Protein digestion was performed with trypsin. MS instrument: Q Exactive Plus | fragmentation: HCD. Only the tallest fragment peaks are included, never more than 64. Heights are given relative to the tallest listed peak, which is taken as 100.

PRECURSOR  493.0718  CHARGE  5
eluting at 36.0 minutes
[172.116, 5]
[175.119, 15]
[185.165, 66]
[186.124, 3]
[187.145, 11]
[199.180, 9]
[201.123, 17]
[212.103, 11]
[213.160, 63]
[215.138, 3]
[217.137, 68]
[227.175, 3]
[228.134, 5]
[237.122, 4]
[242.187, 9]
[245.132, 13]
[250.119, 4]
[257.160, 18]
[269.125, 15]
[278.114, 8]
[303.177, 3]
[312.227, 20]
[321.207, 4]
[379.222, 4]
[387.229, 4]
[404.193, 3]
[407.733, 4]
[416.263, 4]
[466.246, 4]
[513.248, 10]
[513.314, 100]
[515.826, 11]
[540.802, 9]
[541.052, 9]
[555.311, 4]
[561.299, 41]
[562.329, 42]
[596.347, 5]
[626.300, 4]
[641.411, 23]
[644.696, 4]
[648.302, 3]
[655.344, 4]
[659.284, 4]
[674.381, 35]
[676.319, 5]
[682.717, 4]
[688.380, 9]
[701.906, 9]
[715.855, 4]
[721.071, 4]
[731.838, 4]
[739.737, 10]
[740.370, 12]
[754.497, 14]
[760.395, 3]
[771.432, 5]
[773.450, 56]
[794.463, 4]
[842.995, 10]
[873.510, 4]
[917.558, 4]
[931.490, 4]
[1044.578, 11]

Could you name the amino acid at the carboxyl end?
R, that is, arginine.

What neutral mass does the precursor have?
Subtract 1.00728 from the m/z and multiply the result by 5: 2460.323 Da.

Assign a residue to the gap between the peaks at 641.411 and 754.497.
That is a gap of 113.086, so it matches leucine or isoleucine (L/I) (residue mass 113.084).

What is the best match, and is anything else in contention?
IMGPNYTPGKKEDLYLKPIQR
Match probability: 0.99

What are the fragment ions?
175.119 = y1, 186.124 = GK internal, 212.103 = PN internal, 217.137 = a2, 242.187 = LK internal, 245.132 = b2, 250.119 = NY-28 internal, 257.160 = y4^2+, 269.125 = GPN internal, 278.114 = NY internal, 303.177 = y2, 321.207 = y5^2+, 416.263 = y3, 513.248 = b5, 513.314 = y4, 515.826 = y8^2+, 562.329 = y14^3+, 641.411 = y5, 655.344 = PGKKED internal, 659.284 = b6-17, 688.380 = y17^3+, 701.906 = y11^2+, 739.737 = y19^3+, 754.497 = y6, 794.463 = y13^2+, 842.995 = y14^2+, 917.558 = y7

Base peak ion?
m/z: 513.314 | Ion: y4 | Description: the last 4 residues (PIQR), charge 1+

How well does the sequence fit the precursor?
By calculation the m/z is 493.0713, which means an error of +1.1 ppm.

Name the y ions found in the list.
y1, y2, y3, y4, y5, y6, y7, y8, y11, y13, y14, y17 and y19.

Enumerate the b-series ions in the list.
b2 and b5.